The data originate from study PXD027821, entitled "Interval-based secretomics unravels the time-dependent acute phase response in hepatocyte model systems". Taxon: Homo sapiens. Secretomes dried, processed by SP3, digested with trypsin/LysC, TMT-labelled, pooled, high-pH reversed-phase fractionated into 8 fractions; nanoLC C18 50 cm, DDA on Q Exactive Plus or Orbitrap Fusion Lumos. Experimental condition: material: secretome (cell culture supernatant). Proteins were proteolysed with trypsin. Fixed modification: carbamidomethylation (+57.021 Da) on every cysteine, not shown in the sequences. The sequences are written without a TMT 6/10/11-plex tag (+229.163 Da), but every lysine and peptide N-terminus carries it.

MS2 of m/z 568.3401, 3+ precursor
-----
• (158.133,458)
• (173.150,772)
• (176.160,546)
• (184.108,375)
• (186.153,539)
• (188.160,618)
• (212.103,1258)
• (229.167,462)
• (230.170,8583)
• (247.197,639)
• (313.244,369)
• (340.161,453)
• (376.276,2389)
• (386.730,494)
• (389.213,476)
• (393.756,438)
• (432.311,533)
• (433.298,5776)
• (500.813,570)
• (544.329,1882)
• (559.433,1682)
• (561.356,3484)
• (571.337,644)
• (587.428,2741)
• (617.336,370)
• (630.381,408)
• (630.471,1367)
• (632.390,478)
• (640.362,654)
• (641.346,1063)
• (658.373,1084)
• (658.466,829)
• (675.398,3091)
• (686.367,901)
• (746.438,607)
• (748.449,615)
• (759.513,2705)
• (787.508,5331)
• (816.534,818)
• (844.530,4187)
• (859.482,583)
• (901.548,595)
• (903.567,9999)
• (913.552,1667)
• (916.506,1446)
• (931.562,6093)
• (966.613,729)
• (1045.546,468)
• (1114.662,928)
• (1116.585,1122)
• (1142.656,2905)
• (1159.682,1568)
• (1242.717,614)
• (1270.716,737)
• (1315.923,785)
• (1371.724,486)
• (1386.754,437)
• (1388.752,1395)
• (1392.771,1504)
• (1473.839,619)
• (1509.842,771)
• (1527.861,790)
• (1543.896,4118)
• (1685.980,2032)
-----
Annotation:
mz,ion
903.567,a5
230.170,intact tag
931.562,b5
433.298,y2
787.508,b3
844.530,b4
561.356,y3
675.398,y4
1142.656,b7
587.428,b1
759.513,a3
376.276,y1
544.329,y3-NH3
559.433,a1
913.552,b5-H2O
916.506,y7
630.471,a2
212.103,int(PN)
1116.585,y9
658.373,y4-NH3
1114.662,a7
658.466,b2
816.534,a4
1270.716,b8
1242.717,a8
859.482,y6
386.730,y5 2+
1045.546,y8
340.161,int(PNQ)
184.108,int(PN-CO)
Assignment: KAEGSPNQGK
How sure: 99%
Other candidates: -
PTMs: only the fixed ones
Formula: C65[13C]12H130N17[15N]3O22
Intensity explained: 73%
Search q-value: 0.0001
Species: Homo sapiens
Measured neutral mass: 1701.998 Da
Residues whose order the peaks leave open: none